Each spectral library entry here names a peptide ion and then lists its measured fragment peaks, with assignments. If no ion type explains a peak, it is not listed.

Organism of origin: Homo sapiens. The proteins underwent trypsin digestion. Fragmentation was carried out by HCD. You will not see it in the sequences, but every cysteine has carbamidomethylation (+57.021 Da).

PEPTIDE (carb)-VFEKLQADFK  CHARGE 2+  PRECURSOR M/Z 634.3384
120.081 = 649 (imm. F)
129.102 = 999 (y1-H2O)
130.086 = 269 (y1-NH3)
143.082 = 220 (b1)
147.113 = 375 (y1)
276.171 = 82 (y2-H2O)
277.155 = 65 (y2-NH3)
290.151 = 149 (b2)
294.181 = 619 (y2)
315.130 = 43 (internal QAD)
370.244 = 46 (internal KLQ)
391.196 = 70 (a3)
405.213 = 83 (internal FEK)
409.209 = 101 (y3)
425.246 = 100 (y7++)
428.214 = 45 (internal LQAD)
441.283 = 40 (internal KLQA)
480.245 = 228 (y4)
518.298 = 91 (internal FEKL)
563.300 = 104 (y9++)
591.280 = 100 (y5-NH3)
608.304 = 179 (y5)
721.389 = 398 (y6)
849.482 = 280 (y7)
960.516 = 114 (y8-H2O)
978.523 = 253 (y8)
1125.594 = 127 (y9)
Probability: 0.99

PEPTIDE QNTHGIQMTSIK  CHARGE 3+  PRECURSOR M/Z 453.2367
110.072 = 178 (imm. H)
129.103 = 383 (y1-H2O)
130.087 = 442 (y1-NH3)
147.114 = 481 (y1)
173.129 = 101 (internal SI-CO)
195.089 = 140 (internal HG)
201.125 = 60 (internal SI)
215.086 = 64 (internal MT-H2O)
225.099 = 127 (b2-H2O)
226.084 = 117 (b2-NH3)
232.107 = 83 (b4-H2O++)
233.097 = 83 (internal MT)
239.115 = 125 (internal TH)
242.188 = 72 (y2-H2O)
260.109 = 59 (internal QM)
260.198 = 242 (y2)
260.618 = 121 (b5-H2O++)
296.137 = 46 (internal THG)
299.172 = 40 (internal GIQ)
302.118 = 216 (internal MTS-H2O)
320.130 = 53 (internal MTS)
326.148 = 57 (b3-H2O)
345.191 = 37 (y6-H2O++)
347.231 = 362 (y3)
381.186 = 112 (b7-H2O++)
430.269 = 42 (y4-H2O)
448.279 = 537 (y4)
463.209 = 78 (b4-H2O)
464.192 = 345 (b4-NH3)
520.229 = 335 (b5-H2O)
521.214 = 999 (b5-NH3)
538.237 = 123 (b5)
561.314 = 107 (y5-H2O)
579.321 = 500 (y5)
606.303 = 339 (b11++)
633.313 = 152 (b6-H2O)
634.299 = 604 (b6-NH3)
651.325 = 228 (b6)
689.371 = 158 (y6-H2O)
690.354 = 596 (y6-NH3)
707.379 = 286 (y6)
761.376 = 49 (b7-H2O)
762.358 = 332 (b7-NH3)
860.464 = 27 (y8-NH3)
877.489 = 174 (y8)
893.405 = 48 (b8-NH3)
Probability: 0.99